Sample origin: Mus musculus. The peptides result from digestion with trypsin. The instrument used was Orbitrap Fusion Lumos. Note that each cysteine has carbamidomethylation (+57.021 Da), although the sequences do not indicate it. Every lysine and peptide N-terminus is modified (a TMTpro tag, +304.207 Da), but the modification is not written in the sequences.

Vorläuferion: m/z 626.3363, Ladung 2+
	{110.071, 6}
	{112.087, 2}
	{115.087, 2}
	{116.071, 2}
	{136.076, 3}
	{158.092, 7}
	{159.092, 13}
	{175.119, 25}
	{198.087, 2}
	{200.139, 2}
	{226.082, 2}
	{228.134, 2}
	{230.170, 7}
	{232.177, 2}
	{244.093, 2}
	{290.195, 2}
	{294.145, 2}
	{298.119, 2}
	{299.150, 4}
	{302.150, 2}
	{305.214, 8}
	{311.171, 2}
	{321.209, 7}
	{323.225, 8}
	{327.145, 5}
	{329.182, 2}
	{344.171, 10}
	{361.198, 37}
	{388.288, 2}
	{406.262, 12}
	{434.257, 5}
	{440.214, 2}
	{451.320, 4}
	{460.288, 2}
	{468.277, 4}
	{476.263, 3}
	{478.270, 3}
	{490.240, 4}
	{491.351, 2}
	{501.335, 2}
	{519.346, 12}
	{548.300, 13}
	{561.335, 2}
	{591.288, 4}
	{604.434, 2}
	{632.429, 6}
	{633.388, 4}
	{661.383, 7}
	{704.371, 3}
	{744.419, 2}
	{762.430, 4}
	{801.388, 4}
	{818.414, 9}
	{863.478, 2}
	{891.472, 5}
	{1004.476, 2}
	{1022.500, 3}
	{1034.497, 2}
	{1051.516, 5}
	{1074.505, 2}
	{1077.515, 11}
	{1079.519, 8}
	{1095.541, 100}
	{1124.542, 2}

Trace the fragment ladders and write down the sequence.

The precursor sits at m/z 626.3363 with charge 2+, so the neutral mass is 1250.658 Da.

Stepping through the y ions from the C-terminus, beginning from water plus a proton (19.018):
y1 175.119: +156.101 = R
y2 361.198: +186.079 = W
y3 490.240: +129.042 = E
y4 591.288: +101.048 = T
y5 704.371: +113.083 = L/I
y6 818.414: +114.043 = N
Last y ion to MH+: 433.25 = E with the terminal +304.21

Here is the b series, read from the N-terminus and starting from a proton (1.007):
b1 434.257: +433.250 = E with the terminal +304.21
b2 548.300: +114.043 = N
b3 661.383: +113.083 = L/I
b4 762.430: +101.047 = T
b5 891.472: +129.042 = E
What remains between the final b ion and the whole peptide (MH+, less water)? 342.18 = tentatively R + W, order unknown

The assignment is ENITEWR, and calculation gives its mass as 1250.658 Da. Telling L from I takes more than these masses.

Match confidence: 99%
Fragment annotation: 175.119 -> y1, 361.198 -> y2, 490.240 -> y3, 591.288 -> y4, 704.371 -> y5, 818.414 -> y6, 434.257 -> b1, 548.300 -> b2, 661.383 -> b3, 762.430 -> b4, 891.472 -> b5, 158.092 -> y1-NH3, 344.171 -> y2-NH3, 801.388 -> y6-NH3, 744.419 -> b4-H2O, 406.262 -> a1, 633.388 -> a3, 863.478 -> a5, 311.171 -> internal NIT-H2O, 329.182 -> internal NIT, 112.087 -> Imm-R-NH3, 159.092 -> Imm-W, 305.214 -> whole tag